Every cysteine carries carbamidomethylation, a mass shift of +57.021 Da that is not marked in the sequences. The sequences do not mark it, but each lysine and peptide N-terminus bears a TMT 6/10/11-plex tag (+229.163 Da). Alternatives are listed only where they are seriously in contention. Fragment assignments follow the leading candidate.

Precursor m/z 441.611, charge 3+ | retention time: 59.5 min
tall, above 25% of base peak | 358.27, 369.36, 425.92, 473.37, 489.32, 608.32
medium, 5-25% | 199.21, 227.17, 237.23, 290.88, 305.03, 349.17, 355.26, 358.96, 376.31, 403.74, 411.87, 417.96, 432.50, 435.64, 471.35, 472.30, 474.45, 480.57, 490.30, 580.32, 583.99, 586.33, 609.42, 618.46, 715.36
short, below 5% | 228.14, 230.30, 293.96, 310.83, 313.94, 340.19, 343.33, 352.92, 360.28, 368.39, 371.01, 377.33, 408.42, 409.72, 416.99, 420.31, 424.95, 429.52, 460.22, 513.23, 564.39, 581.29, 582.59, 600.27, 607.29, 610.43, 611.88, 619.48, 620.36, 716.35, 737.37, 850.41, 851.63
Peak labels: y1 +K 376.31 | y2 +P 473.37 | y2(2+) 237.23 | y3 +L 586.33 | b1 +I 343.33 | b4 +HEQ 737.37 | b4(2+) 369.36 | b5 +L 850.41 | b5(2+) 425.92 | precursor-H2O(3+) 435.64 | y1+i 377.33
Putative IDs: {"IHEQLPK": "95%"}
Mods: only the fixed ones
Cleavages seen: 4 of 6
Protein's organism: Paratrimastix pyriformis
Measured neutral mass: 1321.811 Da
Order taken from the database: H2-Q4

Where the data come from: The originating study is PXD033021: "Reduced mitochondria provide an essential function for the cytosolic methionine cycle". Material from Paratrimastix pyriformis was analysed. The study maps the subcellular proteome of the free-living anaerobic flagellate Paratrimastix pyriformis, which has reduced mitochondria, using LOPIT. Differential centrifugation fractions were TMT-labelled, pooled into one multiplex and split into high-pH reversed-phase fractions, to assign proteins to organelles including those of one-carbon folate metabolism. Sample details: material: cells; tmt channels: differential centrifugation subcellular fractions (LOPIT). Enzymatic digestion was performed using trypsin. The peptide ions were fragmented by CID; the mass spectrometer was Orbitrap Fusion. MS2 resolution: low (0.5 m/z tolerance).